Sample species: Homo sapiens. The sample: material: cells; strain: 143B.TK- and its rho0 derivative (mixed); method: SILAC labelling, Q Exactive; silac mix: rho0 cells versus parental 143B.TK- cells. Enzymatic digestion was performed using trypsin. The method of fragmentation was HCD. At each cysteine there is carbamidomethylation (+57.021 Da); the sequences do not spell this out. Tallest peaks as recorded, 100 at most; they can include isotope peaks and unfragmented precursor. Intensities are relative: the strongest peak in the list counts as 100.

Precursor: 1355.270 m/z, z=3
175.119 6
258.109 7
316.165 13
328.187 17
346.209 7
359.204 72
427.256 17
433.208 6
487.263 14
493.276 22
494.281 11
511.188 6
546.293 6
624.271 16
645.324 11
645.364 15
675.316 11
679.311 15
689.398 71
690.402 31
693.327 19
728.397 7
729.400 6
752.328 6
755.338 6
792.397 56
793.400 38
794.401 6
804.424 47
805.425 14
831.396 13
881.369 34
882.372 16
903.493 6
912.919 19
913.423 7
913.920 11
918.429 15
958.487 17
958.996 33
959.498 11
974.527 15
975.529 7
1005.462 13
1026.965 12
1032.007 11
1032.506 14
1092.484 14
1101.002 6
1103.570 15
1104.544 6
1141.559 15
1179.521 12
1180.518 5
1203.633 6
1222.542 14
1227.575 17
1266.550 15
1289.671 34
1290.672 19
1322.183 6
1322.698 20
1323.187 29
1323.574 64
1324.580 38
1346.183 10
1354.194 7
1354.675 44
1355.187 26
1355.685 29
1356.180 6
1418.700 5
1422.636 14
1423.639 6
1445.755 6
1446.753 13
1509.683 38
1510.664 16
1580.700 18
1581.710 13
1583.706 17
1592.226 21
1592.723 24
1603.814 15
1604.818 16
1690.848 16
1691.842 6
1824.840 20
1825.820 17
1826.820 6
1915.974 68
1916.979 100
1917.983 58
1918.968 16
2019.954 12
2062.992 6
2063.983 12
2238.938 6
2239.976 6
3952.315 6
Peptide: MYTDIQEPMLN[Deamidated]AAQEQFGGNPFASVGSSSSSGEGTQPSR
How sure: uncertain
Runners-up: MYTDIQEPMLNAAQEQ[Deamidated]FGGNPFASVGSSSSSGEGTQPSR (outside chance); MYTDIQEPMLNAAQ[Deamidated]EQFGGNPFASVGSSSSSGEGTQPSR (outside chance); MYTDIQEPMLNAAQEQFGGN[Deamidated]PFASVGSSSSSGEGTQPSR (outside chance)
The site of the modification is ambiguous.
Taxon: Homo sapiens
Peak annotations (first sequence):
- y3, 359.204
- y14, 1323.574
- y16, 1509.683
- y14 iso1, 1324.580
- b7, 881.369
- y32^2 iso1, 1592.723
- y32^2, 1592.226
- y19, 1824.840
- y19^2, 912.919
- y17, 1580.700
- y32-17^2, 1583.706
- y36-18^2, 1825.820
- b5, 624.271
- b7 iso1, 882.372
- y9, 918.429
- y13, 1266.550
- y11, 1092.484
- y4, 487.263
- y15, 1422.636
- b10, 1222.542
- y10, 1005.462
- y17 iso1, 1581.710
- int. PFA, 316.165
- y8, 831.396
- y12, 1179.521
- y22^2, 1026.965
- y19^2 iso2, 913.920
- y6, 645.324
- y19^2 iso1, 913.423
- int. N[Deamidated]AA, 258.109
- b20, 2239.976
- b4, 511.188
- b6, 752.328
- y16^2, 755.338
- y15 iso1, 1423.639
- y1, 175.119
- y12 iso1, 1180.518